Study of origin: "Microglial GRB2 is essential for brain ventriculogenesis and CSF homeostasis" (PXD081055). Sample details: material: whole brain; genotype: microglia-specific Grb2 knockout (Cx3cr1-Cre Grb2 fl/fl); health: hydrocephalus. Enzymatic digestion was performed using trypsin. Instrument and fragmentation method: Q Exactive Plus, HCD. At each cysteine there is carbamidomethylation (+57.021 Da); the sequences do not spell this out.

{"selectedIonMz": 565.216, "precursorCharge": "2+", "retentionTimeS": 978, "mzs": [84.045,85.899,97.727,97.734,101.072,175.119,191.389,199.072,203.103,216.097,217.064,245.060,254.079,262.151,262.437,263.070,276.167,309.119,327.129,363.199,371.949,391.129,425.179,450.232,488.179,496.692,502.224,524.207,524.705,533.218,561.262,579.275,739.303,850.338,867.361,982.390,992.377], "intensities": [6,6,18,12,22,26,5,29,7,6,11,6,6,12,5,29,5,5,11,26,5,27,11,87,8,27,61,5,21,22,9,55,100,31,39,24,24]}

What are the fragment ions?
m/z 175.119: y1 +R
m/z 276.167: y2 +T
m/z 363.199: y3 +S
m/z 450.232: y4 +S
m/z 579.275: y5 +E
m/z 739.303: y6 +C
m/z 867.361: y7 +Q
m/z 982.390: y8 +D
m/z 263.070: b2 +M(+15.99)D
m/z 391.129: b3 +Q
m/z 561.262: y5-18
m/z 850.338: y7-17
m/z 425.179: y7-18(2+)
m/z 199.072: b2-64
m/z 245.060: b2-18
m/z 327.129: b3-64
m/z 533.218: parent-64(2+)
m/z 84.045: Imm-E-18
m/z 101.072: Imm-Q

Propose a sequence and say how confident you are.
M(+15.99)DQCESSTR, secure

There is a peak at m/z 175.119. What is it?
At m/z 175.119: y1, corresponding to the last residue (R), charge 1+.

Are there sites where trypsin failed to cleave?
The peptide contains none.

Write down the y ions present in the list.
y1, y2, y3, y4, y5, y6, y7 and y8.

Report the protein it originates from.
Amyloid beta precursor like protein 1 (Aplp1, Q03157), residues 164 to 172.